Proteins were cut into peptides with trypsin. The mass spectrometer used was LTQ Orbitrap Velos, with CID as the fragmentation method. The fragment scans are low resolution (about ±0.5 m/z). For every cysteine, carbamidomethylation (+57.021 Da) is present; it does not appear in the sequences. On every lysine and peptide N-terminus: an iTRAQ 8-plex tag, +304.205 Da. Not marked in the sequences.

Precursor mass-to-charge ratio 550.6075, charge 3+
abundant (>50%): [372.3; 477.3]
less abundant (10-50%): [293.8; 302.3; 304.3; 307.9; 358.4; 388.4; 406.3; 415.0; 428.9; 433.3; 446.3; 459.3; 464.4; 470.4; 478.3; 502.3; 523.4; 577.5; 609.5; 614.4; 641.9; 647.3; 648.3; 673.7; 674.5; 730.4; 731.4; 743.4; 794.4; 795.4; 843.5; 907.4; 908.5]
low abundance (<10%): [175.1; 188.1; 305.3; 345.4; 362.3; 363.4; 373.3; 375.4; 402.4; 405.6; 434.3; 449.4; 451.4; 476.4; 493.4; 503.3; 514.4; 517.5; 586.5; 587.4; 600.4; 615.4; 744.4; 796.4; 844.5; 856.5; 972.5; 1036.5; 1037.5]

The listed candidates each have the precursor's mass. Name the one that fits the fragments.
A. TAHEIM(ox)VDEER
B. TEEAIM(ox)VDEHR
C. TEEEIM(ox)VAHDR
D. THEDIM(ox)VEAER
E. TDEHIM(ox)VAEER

A
b and y ions with a match: 19 for A, 3 for B, 6 for C, 7 for D and 8 for E.

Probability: 99%
Peak identities: 175.1: y1 | 304.3: y2 | 307.9: b3^2+ | 372.3: b4^2+ | 406.3: b1 | 428.9: b5^2+ | 433.3: y3 | 434.3: y3 isotope | 449.4: a2 | 459.3: b2-H2O | 477.3: b2 | 478.3: b2 isotope | 493.4: b6-H2O^2+ | 502.3: b6^2+ | 586.5: a3 | 587.4: y9^2+ | 600.4: b8-H2O^2+ | 609.5: b8^2+ | 614.4: b3 | 615.4: b3 isotope | 647.3: y5 | 648.3: y5 isotope | 673.7: b9^2+ | 743.4: b4 | 744.4: b4 isotope | 794.4: y6 | 795.4: y6 isotope | 856.5: b5 | 907.4: y7 | 908.5: y7 isotope | 1036.5: y8 | 1037.5: y8 isotope